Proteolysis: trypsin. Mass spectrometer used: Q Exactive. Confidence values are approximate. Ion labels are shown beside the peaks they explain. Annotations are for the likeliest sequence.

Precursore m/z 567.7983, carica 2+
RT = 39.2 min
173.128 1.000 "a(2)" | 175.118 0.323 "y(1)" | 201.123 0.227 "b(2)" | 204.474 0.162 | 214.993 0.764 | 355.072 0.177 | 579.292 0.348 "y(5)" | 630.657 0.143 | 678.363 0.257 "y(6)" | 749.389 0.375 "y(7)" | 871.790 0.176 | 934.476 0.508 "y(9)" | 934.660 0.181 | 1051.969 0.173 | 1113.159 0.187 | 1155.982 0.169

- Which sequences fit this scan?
  #1 SIGQAVFAADR (prob. 0.99)

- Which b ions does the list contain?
  b2.

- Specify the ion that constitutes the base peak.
  The signal at m/z 173.128 is annotated a(2): the first 2 residues (SI), charge 1+, minus CO.

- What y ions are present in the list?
  y1, y5, y6, y7 and y9.

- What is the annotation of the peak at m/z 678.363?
  m/z 678.363 is labelled y(6), which refers to the last 6 residues (VFAADR), charge 1+.